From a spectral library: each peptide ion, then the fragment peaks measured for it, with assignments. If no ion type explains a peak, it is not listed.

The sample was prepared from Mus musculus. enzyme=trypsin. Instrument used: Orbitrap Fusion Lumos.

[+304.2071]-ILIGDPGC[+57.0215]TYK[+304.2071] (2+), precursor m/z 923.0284
305.216 ... 42 "whole tag"
390.308 ... 31 "a(1)"
418.301 ... 84 "b(1)"
451.322 ... 32 "y(1)"
531.387 ... 78 "b(2)"
614.387 ... 21 "y(2)"
644.469 ... 24 "b(3)"
701.489 ... 8 "b(4)"
715.434 ... 16 "y(3)"
816.519 ... 64 "b(5)"
932.495 ... 9 "y(5)"
1029.540 ... 100 "y(6)"
1201.572 ... 9 "y(8)"
Match confidence: confident, 99%

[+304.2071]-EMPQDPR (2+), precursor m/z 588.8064
112.088 ... 2 "immonium R-NH3"
157.110 ... 1 "y(1)-H2O"
158.093 ... 2 "y(1)-NH3"
175.120 ... 26 "y(1)"
254.162 ... 4 "y(2)-H2O"
255.146 ... 9 "y(2)-NH3"
272.173 ... 100 "y(2)"
305.216 ... 1 "whole tag"
341.147 ... 3 "internal PQD"
406.264 ... 3 "a(1)"
434.259 ... 14 "b(1)"
472.191 ... 1 "internal MPQD"
537.304 ... 2 "a(2)"
565.300 ... 10 "b(2)"
743.359 ... 1 "y(6)"
790.410 ... 1 "b(4)"
905.439 ... 8 "b(5)"
Match confidence: confident, 99%